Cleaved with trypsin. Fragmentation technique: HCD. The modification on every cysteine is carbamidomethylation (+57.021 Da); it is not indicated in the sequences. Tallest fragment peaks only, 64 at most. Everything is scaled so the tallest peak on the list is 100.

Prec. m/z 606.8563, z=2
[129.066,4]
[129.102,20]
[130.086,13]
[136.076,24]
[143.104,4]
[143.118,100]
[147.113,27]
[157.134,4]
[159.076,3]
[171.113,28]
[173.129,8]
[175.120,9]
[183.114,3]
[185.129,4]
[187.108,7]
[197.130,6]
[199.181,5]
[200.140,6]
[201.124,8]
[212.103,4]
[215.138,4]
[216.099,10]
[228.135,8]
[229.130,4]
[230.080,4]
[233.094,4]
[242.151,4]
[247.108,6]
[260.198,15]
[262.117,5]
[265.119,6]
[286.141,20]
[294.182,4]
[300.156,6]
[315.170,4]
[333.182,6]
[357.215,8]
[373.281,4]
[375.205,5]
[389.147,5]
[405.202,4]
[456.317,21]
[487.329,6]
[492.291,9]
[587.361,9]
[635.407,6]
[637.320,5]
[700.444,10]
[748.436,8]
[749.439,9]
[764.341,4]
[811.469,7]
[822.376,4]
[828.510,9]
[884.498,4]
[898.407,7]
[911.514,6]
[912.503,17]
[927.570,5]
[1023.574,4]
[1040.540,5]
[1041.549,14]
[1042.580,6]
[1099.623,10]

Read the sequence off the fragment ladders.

At charge 2+, a precursor m/z of 606.8563 gives a neutral mass of 1211.698 Da.

The y ladder begins at 19.018 (water plus a proton) and is read from the C-terminus:
y1 147.113: +128.095 = K
y2 260.198: +113.085 = L/I
y4 456.317: +196.119 = perhaps P + V (order unknown)
y5 587.361: +131.044 = M
y6 700.444: +113.083 = L/I
y7 828.510: +128.066 = Q
y8 927.570: +99.060 = V
y10 1099.623: +172.053 = perhaps D + G (order unknown)
Difference between MH+ and the last y ion: 113.08 = L/I

Take a proton (1.007) as the start and read the b series from the N-terminus:
b2 171.113: +170.106 = perhaps A + V, or G + L/I (order unknown)
b3 286.141: +115.028 = D

Across the two ladders, b 171.113 to the complement of y 1099.623: 57.02 = G

These steps get as far as LGDVQLM(196.119 Da)LK, leaving the gaps open. I and L are not distinguished.

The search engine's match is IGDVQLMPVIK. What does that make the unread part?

The gap of 196.119 is PV, calculated 196.121.
The peptide's calculated mass is 1211.695 Da.

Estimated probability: 99%
Annotation: 129.102 y1-H2O, 130.086 y1-NH3, 143.118 a2, 147.113 y1, 171.113 b2, 197.130 PV internal, 200.140 VQ-CO internal, 228.135 VQ internal, 242.151 QL internal, 260.198 y2, 286.141 b3, 294.182 y5^2, 456.317 y4, 587.361 y5, 700.444 y6, 811.469 y7-NH3, 828.510 y7, 927.570 y8, 1099.623 y10
Looks chimeric with: GIEYNFNLLK (2+, m/z 605.83): 300.156 b3, 373.281 y3, 748.436 y6, 1040.540 y8